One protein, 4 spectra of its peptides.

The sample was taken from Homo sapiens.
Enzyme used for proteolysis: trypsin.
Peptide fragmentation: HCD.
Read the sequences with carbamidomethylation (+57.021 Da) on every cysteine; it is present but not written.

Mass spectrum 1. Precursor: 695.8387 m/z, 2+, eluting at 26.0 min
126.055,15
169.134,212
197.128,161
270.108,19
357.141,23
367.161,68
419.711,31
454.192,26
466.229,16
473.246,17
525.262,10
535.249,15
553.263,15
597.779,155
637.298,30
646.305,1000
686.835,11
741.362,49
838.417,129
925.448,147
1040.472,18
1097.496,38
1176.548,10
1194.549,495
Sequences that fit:
  VPPGDSPPGNGSGPR (prob. 0.99)
Ions assigned:
169.134,a2
197.128,b2
270.108,int. PGD
357.141,int. PGDS
367.161,int. PPGD
419.711,y9++
454.192,int. PPGDS
466.229,b5
473.246,y5
535.249,b6-H2O
553.263,b6
597.779,y13++
637.298,y14-H2O++
646.305,y14++
686.835,precursor-H2O++
741.362,y8
838.417,y9
925.448,y10
1040.472,y11
1097.496,y12
1176.548,y13-H2O
1194.549,y13

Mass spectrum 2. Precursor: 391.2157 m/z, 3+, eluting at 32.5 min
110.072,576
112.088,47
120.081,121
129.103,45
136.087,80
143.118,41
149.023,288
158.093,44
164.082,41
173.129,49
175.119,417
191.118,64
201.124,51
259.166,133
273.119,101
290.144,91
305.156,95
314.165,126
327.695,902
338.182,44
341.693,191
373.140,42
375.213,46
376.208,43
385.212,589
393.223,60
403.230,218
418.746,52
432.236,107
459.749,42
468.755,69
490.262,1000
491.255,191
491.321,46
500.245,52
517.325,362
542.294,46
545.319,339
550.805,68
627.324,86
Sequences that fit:
  AFRGLHSLDR (prob. 0.99)
Ions assigned:
110.072,imm. H
112.088,imm. R-NH3
120.081,imm. F
158.093,y1-NH3
173.129,int. SL-CO
175.119,y1
191.118,a2
201.124,int. SL
273.119,y2-NH3
290.144,y2
305.156,y5-H2O++
314.165,y5++
338.182,int. LHS
341.693,b6++
375.213,b3
385.212,b7++
403.230,y3
432.236,b4
468.755,y8-NH3++
490.262,y4
517.325,a5
542.294,y9-NH3++
545.319,b5
550.805,y9++
627.324,y5

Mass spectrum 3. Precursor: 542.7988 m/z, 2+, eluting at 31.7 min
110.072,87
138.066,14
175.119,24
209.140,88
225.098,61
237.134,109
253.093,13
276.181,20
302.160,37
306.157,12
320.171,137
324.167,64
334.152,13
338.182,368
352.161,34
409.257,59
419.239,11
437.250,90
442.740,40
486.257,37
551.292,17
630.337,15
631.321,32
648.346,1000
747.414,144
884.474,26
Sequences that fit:
  ISHVPAASFR (prob. 0.99)
Ions assigned:
110.072,imm. H
175.119,y1
209.140,int. HV-CO
225.098,int. SH
237.134,int. HV
306.157,int. SHV-H2O
320.171,b3-H2O
324.167,int. SHV
338.182,b3
409.257,a4
419.239,b4-H2O
437.250,b4
442.740,y8++
486.257,y9++
551.292,y5
630.337,y6-H2O
631.321,y6-NH3
648.346,y6
747.414,y7
884.474,y8

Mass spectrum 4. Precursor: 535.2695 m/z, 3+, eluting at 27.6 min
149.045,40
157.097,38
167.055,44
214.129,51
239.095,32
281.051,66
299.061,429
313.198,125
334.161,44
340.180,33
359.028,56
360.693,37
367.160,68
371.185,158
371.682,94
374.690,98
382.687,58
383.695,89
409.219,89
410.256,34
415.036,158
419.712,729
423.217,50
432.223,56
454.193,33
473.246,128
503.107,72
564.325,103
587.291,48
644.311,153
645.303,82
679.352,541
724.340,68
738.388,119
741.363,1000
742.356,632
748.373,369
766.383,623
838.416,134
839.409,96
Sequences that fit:
  GRVPPGDSPPGNGSGPR (prob. 0.99)
Ions assigned:
214.129,b2
313.198,b3
340.180,b7++
367.160,int. PPGD
371.185,y8++
374.690,b8-H2O++
383.695,b8++
419.712,y9++
423.217,b9-H2O++
432.223,b9++
454.193,int. PPGDS
473.246,y5
564.325,b6
587.291,y6
644.311,y7
679.352,b7
724.340,y8-NH3
738.388,a8
741.363,y8
748.373,b8-H2O
766.383,b8
838.416,y9

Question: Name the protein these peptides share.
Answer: Reticulon-4 receptor (RTN4R, Q9BZR6).

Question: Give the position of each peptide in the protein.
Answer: ISHVPAASFR (69-78), AFRGLHSLDR (197-206), GRVPPGDSPPGNGSGPR (361-377), VPPGDSPPGNGSGPR (363-377).

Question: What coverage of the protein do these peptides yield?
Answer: 37 of 473 residues covered (8%).